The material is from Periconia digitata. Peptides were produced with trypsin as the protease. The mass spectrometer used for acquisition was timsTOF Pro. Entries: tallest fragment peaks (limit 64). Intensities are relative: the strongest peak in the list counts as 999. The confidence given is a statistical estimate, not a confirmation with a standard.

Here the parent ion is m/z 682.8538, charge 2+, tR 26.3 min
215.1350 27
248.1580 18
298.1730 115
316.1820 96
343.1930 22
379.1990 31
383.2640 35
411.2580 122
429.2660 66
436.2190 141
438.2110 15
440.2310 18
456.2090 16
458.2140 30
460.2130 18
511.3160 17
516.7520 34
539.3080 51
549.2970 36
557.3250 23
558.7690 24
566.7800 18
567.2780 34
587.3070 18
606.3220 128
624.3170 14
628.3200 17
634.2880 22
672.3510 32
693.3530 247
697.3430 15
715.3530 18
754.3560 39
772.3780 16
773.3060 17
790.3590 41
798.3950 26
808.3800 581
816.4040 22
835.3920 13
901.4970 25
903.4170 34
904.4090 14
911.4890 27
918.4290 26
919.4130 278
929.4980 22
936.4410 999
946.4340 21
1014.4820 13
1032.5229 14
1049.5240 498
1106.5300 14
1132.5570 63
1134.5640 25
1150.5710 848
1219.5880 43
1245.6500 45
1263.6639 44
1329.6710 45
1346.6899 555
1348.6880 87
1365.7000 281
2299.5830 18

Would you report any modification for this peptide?
No, none.

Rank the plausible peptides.
TLTIQDSGIGMTK
P(correct): 99%

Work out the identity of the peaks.
936.4410 y9
1150.5710 y11
808.3800 y8
1049.5240 y10
919.4130 y9-NH3
693.3530 y7
436.2190 y4
606.3220 y6
411.2580 b4-H2O
298.1730 b3-H2O
316.1820 b3
429.2660 b4
1132.5570 y11-H2O
539.3080 b5-H2O
1245.6500 y12-H2O
1263.6639 y12
790.3590 y8-H2O
549.2970 y5
567.2780 y11-NH3(2+)
516.7520 y10-NH3(2+)
672.3510 b6
379.1990 y3
911.4890 b9-H2O
215.1350 b2
918.4290 y9-H2O
798.3950 b8-H2O
901.4970 a9
557.3250 b5
343.1930 int. TIQ
816.4040 b8
929.4980 b9
248.1580 y2
566.7800 y11-H2O(2+)
460.2130 y9-NH3(2+)

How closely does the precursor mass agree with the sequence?
From the calculated m/z, 682.8581, an error of -6.3 ppm follows.

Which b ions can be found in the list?
b2, b3, b4, b5, b6, b8 and b9.

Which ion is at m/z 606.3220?
Identity of m/z 606.3220: y6 - the last 6 residues (GIGMTK), charge 1+.